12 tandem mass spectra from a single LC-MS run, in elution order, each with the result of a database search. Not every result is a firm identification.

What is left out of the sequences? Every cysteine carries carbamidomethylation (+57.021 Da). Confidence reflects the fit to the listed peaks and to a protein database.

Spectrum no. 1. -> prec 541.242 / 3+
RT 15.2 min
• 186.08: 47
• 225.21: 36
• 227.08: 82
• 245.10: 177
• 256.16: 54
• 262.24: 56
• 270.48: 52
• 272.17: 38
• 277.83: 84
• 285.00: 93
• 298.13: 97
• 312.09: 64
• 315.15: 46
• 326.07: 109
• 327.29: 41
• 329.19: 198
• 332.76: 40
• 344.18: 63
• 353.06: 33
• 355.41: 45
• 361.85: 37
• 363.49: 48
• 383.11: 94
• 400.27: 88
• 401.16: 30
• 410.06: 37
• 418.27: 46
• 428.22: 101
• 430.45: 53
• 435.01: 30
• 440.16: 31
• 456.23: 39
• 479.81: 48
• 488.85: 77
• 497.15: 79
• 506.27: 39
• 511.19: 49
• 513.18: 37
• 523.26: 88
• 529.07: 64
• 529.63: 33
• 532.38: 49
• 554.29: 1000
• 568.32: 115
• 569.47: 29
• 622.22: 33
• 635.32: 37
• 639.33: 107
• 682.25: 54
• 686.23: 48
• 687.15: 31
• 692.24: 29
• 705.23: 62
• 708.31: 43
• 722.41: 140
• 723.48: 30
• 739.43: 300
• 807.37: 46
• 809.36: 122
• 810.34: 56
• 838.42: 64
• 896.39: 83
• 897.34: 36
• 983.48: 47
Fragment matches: 506.27 [y4+], 635.32 [y5+ +E], 722.41 [y6+ +S], 809.36 [y7+ +S], 896.39 [y8+ +S], 983.48 [y9+ +S], 225.21 [b2+ +SH], 312.09 [b3+ +S], 440.16 [b4+ +Q], 497.15 [b5+ +G], 568.32 [b6+ +A], 285.00 [b6++], 639.33 [b7+ +A], 554.29 [y11-H2O++], 622.22 [b7-NH3+], 569.47 [b6+ iso1], 723.48 [y6+ iso1], 810.34 [y7+ iso1], 897.34 [y8+ iso1]
ID: SHSQGAASSSSEDLMK
ID confidence: very high

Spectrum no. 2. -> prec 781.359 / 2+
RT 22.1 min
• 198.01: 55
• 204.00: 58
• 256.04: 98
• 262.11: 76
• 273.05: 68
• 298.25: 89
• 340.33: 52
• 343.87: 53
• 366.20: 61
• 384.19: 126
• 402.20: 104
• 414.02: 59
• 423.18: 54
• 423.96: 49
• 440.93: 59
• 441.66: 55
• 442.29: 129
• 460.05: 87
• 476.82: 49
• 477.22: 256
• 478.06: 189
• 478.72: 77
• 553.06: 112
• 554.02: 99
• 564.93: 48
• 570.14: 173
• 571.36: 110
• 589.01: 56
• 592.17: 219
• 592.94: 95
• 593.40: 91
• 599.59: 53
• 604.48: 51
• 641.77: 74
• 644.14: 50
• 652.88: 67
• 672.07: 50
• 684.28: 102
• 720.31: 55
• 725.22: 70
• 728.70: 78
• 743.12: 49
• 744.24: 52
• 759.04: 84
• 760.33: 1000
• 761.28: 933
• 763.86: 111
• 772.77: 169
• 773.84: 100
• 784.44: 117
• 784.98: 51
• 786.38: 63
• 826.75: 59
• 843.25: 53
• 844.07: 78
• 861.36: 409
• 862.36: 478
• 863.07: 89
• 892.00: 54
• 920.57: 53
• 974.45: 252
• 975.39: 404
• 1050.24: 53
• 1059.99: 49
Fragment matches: 262.11 [y2+ +SR], 477.22 [y4+ +SQ], 592.17 [y5+ +N[+0.9840]], 760.33 [y7+ +PA], 861.36 [y8+ +T], 974.45 [y9+ +L], 402.20 [b4+], 256.04 [b3-H2O+], 384.19 [b4-H2O+], 570.14 [b6-H2O+], 684.28 [b7-NH3+]
ID: EGSQGELTPAN[+0.9840]SQSR
ID confidence: high

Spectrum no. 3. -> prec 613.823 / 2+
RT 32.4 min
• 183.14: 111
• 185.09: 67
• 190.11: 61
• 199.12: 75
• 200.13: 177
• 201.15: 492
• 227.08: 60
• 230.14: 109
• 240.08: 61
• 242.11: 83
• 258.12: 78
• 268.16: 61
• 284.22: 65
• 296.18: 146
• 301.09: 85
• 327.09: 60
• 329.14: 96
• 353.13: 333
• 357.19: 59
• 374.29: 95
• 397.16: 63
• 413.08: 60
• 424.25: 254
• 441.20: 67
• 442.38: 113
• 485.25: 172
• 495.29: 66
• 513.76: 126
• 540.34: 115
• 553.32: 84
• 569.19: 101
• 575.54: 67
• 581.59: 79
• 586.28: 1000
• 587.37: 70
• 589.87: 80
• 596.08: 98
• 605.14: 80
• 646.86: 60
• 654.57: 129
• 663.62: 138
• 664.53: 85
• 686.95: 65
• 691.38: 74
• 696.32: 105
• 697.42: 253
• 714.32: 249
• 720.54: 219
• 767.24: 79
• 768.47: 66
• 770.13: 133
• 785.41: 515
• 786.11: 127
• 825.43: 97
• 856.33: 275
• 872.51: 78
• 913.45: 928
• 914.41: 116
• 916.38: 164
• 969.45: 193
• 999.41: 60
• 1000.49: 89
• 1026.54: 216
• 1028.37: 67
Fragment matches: 374.29 [y3+ +NLK], 586.28 [y5+ +PD], 714.32 [y6+ +Q], 785.41 [y7+ +A], 856.33 [y8+ +A], 913.45 [y9+ +G], 1026.54 [y10+ +L], 513.76 [y10++], 201.15 [b2+ +EA], 242.11 [y2-H2O+], 357.19 [y3-NH3+], 569.19 [y5-NH3+], 696.32 [y6-H2O+], 183.14 [b2-H2O+], 296.18 [b3-H2O+], 353.13 [b4-H2O+], 424.25 [b5-H2O+], 495.29 [b6-H2O+], 485.25 [a6+], 825.43 [a9+], 587.37 [y5+ iso1], 914.41 [y9+ iso1]
ID: EALGAAQPDNLK
ID confidence: very high

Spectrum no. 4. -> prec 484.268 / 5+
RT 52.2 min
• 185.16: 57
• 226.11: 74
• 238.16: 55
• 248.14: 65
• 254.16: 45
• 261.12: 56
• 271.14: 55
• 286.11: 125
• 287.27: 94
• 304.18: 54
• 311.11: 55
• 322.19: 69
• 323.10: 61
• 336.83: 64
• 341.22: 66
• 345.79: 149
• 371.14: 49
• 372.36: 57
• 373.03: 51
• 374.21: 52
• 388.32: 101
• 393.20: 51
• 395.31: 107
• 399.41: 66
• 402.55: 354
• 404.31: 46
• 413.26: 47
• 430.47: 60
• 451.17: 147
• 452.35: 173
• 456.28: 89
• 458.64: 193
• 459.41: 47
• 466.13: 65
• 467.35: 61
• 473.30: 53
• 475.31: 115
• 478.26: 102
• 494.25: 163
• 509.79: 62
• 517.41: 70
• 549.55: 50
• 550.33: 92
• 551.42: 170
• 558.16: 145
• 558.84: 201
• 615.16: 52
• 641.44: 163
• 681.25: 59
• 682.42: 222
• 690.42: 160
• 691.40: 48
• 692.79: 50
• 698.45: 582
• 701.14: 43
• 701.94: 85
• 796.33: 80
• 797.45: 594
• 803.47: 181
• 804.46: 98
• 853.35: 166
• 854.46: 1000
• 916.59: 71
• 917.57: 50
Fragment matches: 261.12 [y2+ +NK], 473.30 [y4+ +VL], 254.16 [b2+ +RP], 690.42 [b6+], 345.79 [b6++], 803.47 [b7+ +I], 402.55 [b7++], 916.59 [b8+ +L], 456.28 [y4-NH3+], 226.11 [a2+], 691.40 [b6+ iso1], 804.46 [b7+ iso1], 917.57 [b8+ iso1]
ID: RPHLSVILVGDNPASHSYVLNK selected as M+1
ID confidence: very high

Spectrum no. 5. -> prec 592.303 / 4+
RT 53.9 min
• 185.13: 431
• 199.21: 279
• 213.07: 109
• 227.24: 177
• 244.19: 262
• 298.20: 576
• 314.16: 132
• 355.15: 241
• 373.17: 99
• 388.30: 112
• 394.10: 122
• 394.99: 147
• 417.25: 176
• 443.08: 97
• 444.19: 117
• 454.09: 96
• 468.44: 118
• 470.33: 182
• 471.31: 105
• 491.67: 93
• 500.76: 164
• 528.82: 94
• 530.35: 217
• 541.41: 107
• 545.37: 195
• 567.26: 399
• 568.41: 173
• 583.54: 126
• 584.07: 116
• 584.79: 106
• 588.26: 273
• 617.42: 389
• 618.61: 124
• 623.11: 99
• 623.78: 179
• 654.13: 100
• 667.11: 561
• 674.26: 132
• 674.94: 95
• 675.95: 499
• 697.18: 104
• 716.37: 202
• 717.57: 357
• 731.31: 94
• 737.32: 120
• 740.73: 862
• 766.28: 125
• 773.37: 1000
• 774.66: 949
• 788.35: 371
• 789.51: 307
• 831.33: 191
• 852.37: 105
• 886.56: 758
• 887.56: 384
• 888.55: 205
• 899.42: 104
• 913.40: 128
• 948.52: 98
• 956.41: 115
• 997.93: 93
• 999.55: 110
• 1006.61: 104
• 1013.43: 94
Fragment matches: 373.17 [y3+ +PEK], 470.33 [y4+ +P], 567.26 [y5+ +P], 852.37 [y8+ +N[+0.9840]GL], 667.11 [y13++], 417.25 [b3+ +RFI], 545.37 [b4+ +Q], 788.35 [b6+ +EN], 394.99 [b6++], 1006.61 [a8+], 740.73 [y14++ or b20+++], 568.41 [y5+ iso1]
ID: RFIQENVFSAANHN[+0.9840]GLPPPEK
ID confidence: high

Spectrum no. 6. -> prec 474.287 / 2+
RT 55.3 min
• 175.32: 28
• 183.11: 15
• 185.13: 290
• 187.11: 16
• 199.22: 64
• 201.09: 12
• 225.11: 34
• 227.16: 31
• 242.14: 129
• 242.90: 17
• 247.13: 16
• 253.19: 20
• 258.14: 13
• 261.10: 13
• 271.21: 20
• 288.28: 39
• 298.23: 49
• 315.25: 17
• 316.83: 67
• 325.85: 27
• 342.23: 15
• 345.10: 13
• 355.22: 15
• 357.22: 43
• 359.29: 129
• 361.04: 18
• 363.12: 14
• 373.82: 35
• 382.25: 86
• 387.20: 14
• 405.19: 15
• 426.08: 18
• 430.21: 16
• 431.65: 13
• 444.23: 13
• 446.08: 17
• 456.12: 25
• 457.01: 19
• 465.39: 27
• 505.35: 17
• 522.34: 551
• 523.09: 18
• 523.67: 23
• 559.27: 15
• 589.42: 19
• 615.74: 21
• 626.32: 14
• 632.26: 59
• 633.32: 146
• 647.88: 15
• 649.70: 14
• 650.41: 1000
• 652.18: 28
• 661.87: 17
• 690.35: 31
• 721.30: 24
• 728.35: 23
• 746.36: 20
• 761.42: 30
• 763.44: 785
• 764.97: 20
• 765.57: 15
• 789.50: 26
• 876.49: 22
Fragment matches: 288.28 [y2+ +LR], 359.29 [y3+ +A], 522.34 [y4+ +Y], 650.41 [y5+ +Q], 325.85 [y5++], 763.44 [y6+ +I], 382.25 [y6++], 876.49 [y7+ +L], 185.13 [b2+ +AL], 298.23 [b3+ +I], 271.21 [y2-NH3+], 633.32 [y5-NH3+], 465.39 [p-H2O++]
ID: ALIQYALR
ID confidence: very high

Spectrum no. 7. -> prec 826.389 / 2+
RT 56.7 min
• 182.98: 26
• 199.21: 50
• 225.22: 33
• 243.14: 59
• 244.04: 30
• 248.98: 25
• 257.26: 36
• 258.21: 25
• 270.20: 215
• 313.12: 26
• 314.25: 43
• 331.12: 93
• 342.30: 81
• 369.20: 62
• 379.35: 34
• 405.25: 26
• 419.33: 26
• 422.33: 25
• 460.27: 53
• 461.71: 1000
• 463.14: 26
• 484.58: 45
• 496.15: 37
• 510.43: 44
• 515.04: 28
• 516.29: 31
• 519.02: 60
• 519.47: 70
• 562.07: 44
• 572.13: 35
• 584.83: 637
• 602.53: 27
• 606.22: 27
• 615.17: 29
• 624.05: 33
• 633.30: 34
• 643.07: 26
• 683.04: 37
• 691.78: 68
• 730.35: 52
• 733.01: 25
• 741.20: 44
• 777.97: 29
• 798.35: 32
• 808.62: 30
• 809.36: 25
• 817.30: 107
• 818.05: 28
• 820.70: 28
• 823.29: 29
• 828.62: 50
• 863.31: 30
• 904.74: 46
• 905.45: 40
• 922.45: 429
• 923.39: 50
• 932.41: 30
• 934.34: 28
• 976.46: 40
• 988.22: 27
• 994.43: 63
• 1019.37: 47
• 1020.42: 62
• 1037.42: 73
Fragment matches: 331.12 [y2+ +RR], 460.27 [y3+ +E], 922.45 [y7+], 461.71 [y7++], 1037.42 [y8+ +N[+0.9840]], 584.83 [y9++ +M], 270.20 [b3+ +GLV], 369.20 [b4+ +V], 730.35 [b7+ +DMN[+0.9840]], 314.25 [y2-NH3+], 905.45 [y7-NH3+], 1019.37 [y8-H2O+], 1020.42 [y8-NH3+], 817.30 [p-H2O++], 923.39 [y7+ iso1]
ID: GLVVDMN[+0.9840]GFEEERR
ID confidence: very high

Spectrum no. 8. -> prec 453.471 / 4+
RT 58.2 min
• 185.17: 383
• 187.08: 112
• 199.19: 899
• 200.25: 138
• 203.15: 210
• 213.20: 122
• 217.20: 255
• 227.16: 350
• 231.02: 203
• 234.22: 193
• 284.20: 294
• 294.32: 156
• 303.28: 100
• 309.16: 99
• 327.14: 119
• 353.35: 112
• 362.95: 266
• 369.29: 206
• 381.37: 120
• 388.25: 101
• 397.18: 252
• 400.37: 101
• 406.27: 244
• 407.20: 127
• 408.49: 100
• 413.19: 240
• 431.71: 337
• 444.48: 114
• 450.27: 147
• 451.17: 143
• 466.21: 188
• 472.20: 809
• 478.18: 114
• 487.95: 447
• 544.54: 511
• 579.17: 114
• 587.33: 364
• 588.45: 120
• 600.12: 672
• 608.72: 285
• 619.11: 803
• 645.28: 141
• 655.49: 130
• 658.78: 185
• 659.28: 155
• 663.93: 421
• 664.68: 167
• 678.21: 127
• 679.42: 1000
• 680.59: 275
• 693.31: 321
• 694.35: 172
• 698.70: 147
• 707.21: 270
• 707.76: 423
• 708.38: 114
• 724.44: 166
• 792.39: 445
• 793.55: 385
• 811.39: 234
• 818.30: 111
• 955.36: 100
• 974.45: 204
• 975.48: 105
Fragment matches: 234.22 [y2+ +SK], 406.27 [y4+ +GD], 818.30 [y7+ +FHQ], 955.36 [y8+ +H], 478.18 [y8++], 619.11 [y11++ +PAL], 231.02 [b2+ +DD], 388.25 [y4-H2O+], 203.15 [a2+], 487.95 [b13+++ or b9-H2O++]
ID: DDVMLPALHFHQGDSK selected as M+1
ID confidence: very high

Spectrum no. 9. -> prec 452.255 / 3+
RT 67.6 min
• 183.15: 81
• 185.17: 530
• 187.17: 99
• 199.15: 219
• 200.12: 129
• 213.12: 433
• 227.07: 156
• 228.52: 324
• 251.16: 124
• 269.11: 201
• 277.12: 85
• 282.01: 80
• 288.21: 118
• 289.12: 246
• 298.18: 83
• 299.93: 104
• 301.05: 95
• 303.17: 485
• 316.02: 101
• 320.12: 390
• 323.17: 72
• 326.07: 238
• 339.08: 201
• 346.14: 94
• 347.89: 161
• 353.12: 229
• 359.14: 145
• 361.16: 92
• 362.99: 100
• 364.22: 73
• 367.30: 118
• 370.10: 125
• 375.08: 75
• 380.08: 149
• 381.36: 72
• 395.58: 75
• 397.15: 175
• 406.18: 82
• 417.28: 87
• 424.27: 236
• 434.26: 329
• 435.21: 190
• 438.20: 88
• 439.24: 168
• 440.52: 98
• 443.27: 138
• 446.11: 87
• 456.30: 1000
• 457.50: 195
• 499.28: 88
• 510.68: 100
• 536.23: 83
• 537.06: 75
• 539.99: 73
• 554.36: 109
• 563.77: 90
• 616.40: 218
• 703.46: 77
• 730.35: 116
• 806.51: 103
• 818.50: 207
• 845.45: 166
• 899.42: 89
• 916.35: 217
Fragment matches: 288.21 [y2+ +LR], 359.14 [y3+ +A], 456.30 [y4+ +P], 228.52 [y4++], 616.40 [y5+ +C], 730.35 [y6+ +N], 845.45 [y7+ +N[+0.9840]], 916.35 [y8+ +A], 213.12 [b2+ +LV], 439.24 [b4+ +IL], 370.10 [b7++ +AN[+0.9840]N], 899.42 [b8+ +C], 438.20 [y4-H2O+], 185.17 [a2+], 298.18 [a3+], 457.50 [y4+ iso1]
ID: LVILAN[+0.9840]NCPALR
ID confidence: moderate
Close rivals: LVILANN[+0.9840]CPALR (very low)
The doubt is over which residue is modified.

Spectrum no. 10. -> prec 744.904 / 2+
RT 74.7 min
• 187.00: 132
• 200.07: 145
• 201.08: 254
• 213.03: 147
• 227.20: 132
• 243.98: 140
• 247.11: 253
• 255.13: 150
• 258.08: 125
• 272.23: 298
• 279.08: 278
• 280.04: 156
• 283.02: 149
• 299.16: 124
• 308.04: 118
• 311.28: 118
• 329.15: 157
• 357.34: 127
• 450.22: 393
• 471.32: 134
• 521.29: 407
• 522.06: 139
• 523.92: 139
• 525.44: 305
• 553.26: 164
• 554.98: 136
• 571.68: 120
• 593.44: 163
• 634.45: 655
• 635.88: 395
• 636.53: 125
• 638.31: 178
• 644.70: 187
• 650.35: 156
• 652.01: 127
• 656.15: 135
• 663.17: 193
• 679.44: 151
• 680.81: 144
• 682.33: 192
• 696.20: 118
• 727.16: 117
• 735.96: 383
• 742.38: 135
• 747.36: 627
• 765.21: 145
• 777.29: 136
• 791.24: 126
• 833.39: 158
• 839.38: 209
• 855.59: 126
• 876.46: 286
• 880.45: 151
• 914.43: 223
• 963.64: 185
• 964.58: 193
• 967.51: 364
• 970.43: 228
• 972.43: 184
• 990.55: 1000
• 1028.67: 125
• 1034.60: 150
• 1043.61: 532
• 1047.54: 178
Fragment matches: 450.22 [y4+], 521.29 [y5+ +A], 634.45 [y6+ +L], 747.36 [y7+ +I], 876.46 [y8+ +E], 990.55 [y9+ +N], 201.08 [b2+ +SL], 329.15 [b3+ +Q], 742.38 [b7+], 855.59 [b8+ +I], 635.88 [y12-H2O++], 471.32 [a5+], 735.96 [p-H2O++]
ID: SLQGLNEILASSTR
ID confidence: very high

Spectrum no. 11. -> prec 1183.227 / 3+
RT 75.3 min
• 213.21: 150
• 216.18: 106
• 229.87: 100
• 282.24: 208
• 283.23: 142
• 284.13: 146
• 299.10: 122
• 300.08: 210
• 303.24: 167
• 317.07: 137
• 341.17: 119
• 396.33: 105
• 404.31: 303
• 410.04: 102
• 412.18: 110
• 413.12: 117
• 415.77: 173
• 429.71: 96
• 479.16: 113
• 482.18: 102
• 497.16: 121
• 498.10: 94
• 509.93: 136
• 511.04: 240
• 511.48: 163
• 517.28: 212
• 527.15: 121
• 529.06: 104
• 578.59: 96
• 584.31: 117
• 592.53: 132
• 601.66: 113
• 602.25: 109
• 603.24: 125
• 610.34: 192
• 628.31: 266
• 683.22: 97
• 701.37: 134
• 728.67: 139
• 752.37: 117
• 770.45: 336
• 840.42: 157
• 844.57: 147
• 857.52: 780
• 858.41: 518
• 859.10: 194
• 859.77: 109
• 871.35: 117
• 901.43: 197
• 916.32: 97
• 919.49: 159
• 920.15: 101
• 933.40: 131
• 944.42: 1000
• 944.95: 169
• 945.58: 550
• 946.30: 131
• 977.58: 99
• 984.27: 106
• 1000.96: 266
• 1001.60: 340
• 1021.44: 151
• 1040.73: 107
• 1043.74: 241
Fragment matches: 303.24 [y2+ +QR], 404.31 [y3+ +T], 517.28 [y4+ +L], 857.52 [y7+ +PEN], 944.42 [y8+ +S], 1043.74 [y9+ +V], 1000.96 [y19++], 213.21 [b2+ +VL], 628.31 [b6+], 282.24 [b3-H2O+], 610.34 [b6-H2O+], 858.41 [y7+ iso1]
ID: VLSQTVPSSGTN[+0.9840]GVSMPADCTGPATSVSPENLTQR selected as M+1
ID confidence: high

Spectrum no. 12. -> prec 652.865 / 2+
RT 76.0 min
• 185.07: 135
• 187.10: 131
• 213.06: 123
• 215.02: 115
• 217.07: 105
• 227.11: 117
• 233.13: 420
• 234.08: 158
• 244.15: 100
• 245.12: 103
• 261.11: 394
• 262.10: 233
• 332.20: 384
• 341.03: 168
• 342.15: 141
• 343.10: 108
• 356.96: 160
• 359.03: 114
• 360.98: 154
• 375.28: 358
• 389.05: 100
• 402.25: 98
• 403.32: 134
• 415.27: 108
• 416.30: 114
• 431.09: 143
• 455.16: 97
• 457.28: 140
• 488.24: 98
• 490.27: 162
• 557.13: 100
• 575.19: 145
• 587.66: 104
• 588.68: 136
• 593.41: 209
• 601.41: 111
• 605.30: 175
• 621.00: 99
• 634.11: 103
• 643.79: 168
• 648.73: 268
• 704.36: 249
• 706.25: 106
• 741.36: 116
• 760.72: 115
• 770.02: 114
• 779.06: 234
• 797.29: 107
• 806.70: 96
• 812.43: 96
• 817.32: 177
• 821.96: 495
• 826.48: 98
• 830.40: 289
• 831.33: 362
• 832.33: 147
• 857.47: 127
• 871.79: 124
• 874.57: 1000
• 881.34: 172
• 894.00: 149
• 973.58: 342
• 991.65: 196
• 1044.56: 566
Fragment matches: 375.28 [y3+ +TVR], 490.27 [y4+ +N[+0.9840]], 605.30 [y5+ +D], 704.36 [y6+ +V], 817.32 [y7+ +L], 874.57 [y8+ +G], 973.58 [y9+ +V], 1044.56 [y10+ +A], 261.11 [b2+ +FL], 332.20 [b3+ +A], 488.24 [b5+ +VG], 601.41 [b6+ +L], 857.47 [y8-NH3+], 233.13 [a2+], 403.32 [a4+], 643.79 [p-H2O++]
ID: FLAVGLVDN[+0.9840]TVR
ID confidence: very high

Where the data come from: Sample origin: Mus musculus. The sample: material: oncogene-expressing (E1A, HRas G12V) mouse embryonic fibroblasts; genotype: Rnf144b knockdown (shRNA); medium: DMEM with 10% FBS. Digestion: trypsin. Data were collected with HCD fragmentation on Orbitrap Eclipse. MS2 resolution: low (0.5 m/z tolerance).